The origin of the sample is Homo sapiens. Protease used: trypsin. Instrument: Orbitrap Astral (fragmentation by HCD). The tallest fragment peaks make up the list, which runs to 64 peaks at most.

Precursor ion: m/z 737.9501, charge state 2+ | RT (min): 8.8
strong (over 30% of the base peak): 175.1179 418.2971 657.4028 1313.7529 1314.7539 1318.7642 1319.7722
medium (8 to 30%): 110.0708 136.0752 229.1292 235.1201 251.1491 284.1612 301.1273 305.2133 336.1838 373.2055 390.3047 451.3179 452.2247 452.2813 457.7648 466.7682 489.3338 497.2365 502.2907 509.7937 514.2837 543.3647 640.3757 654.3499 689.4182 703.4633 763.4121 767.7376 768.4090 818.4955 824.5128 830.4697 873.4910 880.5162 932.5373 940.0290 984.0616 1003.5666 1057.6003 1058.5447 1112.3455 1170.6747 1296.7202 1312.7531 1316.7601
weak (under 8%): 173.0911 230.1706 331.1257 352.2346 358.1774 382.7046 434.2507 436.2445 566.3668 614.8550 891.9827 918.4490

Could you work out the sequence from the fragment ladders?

Neutral mass 1473.886 Da (precursor m/z 737.9501, 2+).

From a start of water plus a proton (19.018), the y ions read from the C-terminal end:
y1 175.1179: +156.1001 = R
y? 543.3647: +368.2468 = residues not identified by this step
y? 657.4028: +114.0381 = N
y? 873.4910: +216.0882 = a gap that fits D + T, or E + S (order open)
y? 1057.6003: +184.1093 = a gap that fits A + L/I (order open)
From: last y ion; to: whole peptide (MH+); difference: 417.29 = L/I with the terminal +304.21

b ions read from the N-terminal end; the starting point is a proton (1.007):
b1 418.2971: +417.2898 = L/I with the terminal +304.21
b2 489.3338: +71.0367 = A
b4 703.4633: +214.1295 = a gap that fits L/I + T (order open)
b5 818.4955: +115.0322 = D
b6 932.5373: +114.0418 = N
b7 1003.5666: +71.0293 = A

Joining the ladders at b 489.3338 and y 873.4910: 113.08 = L/I
Joining the ladders at b 703.4633 and y 873.4910: 101.05 = T
Joining the ladders at b 1003.5666 and y 175.1179: 297.22 = residues not identified by this step

Together the steps give (+304.21)-LALTDNA<297.22>R, with each open stretch written as its mass. Read L as L or I.

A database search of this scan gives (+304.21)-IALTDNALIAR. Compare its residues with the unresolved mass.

297.22: LIA, 297.205 by calculation
Peptide mass: 1473.884 Da (calculated).

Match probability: 0.99
Ion assignments: 175.1179 y1 +R, 543.3647 y5, 657.4028 y6 +N, 873.4910 y8 +TD, 1057.6003 y10 +AL, 418.2971 b1 +(+304.21)-I, 489.3338 b2 +A, 703.4633 b4 +LT, 818.4955 b5 +D, 932.5373 b6 +N, 1003.5666 b7 +A, 229.1292 y2-NH3, 640.3757 y6-NH3, 390.3047 a1, 331.1257 internal TDN, 305.2133 whole tag